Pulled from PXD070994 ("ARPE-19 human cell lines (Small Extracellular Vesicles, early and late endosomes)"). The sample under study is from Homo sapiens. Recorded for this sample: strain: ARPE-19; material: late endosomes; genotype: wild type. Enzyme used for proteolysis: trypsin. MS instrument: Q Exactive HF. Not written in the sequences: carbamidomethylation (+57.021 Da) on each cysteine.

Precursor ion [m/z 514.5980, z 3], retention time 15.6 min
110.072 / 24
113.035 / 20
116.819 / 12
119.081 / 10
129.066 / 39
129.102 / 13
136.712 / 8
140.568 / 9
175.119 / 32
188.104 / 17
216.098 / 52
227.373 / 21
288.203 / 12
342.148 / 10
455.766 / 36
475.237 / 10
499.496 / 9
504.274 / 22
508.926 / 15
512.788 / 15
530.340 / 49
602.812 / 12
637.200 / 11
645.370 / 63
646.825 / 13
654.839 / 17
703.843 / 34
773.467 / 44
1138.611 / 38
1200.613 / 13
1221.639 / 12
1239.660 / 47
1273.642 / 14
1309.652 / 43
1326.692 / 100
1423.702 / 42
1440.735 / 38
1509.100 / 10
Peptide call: TNSTNNHKDKNLR
Reliability: near certain
Calculated monoisotopic mass: 1540.7706 Da
Mass error: +1.0 ppm
Explained intensity: 69%
Species: Homo sapiens
Residues the ladder does not order: K10-N11
Fragment matches:
imm(H): 110.07
y1: 175.12
a2: 188.10
b2: 216.10
y2: 288.20
y7(2+): 455.77
y8-NH3(2+): 504.27
parent-NH3(3+): 508.93
y8(2+): 512.79
y4: 530.34
y5: 645.37
y11-H2O(2+): 654.84
y6: 773.47
y9: 1138.61
y10-H2O: 1221.64
y10: 1239.66
y11: 1326.69
y12-NH3: 1423.70
y12: 1440.74